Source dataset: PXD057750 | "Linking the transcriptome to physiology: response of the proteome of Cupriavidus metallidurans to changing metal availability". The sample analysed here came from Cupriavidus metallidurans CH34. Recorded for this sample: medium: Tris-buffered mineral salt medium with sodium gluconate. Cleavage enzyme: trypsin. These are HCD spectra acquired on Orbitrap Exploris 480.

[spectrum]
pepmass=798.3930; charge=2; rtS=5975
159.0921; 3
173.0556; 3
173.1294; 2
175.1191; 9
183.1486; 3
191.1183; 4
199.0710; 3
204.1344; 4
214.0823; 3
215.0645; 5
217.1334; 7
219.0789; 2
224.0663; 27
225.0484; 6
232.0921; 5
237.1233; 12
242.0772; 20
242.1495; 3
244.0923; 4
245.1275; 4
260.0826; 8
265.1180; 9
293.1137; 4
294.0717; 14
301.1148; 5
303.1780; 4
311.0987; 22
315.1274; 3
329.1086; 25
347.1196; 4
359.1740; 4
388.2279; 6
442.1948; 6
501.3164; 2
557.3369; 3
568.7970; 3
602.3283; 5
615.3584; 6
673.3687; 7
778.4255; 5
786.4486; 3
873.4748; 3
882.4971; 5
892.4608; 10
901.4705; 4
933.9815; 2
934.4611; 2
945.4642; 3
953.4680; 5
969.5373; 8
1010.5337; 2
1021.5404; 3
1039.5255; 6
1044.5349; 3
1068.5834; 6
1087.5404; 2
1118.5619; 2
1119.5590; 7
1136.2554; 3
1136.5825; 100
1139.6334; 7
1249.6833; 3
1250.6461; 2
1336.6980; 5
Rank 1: [Carbamidomethyl]-DSSIPFNYNLGGVR 0.80; D[Carbamidomethyl]SSIPFNYNLGGVR 0.05
The site of the modification is ambiguous.
Source protein: Glutamate and aspartate transporter subunit periplasmic-binding component of ABC superfamily (gltI, Q1LRE1)
Precursor neutral mass: 1594.771 Da
Fragment matches, taking the likeliest candidate: 173.0556 -> b1; 175.1191 -> y1; 217.1334 -> int PF-CO; 232.0921 -> a2; 242.0772 -> b2-H2O; 245.1275 -> int PF; 260.0826 -> b2; 329.1086 -> b3-H2O; 347.1196 -> b3; 359.1740 -> int PFN; 388.2279 -> y4; 442.1948 -> b4-H2O; 501.3164 -> y5; 568.7970 -> y10^2+; 615.3584 -> y6; 778.4255 -> y7; 892.4608 -> y8; 1039.5255 -> y9; 1119.5590 -> y10-NH3; 1136.5825 -> y10; 1249.6833 -> y11; 1336.6980 -> y12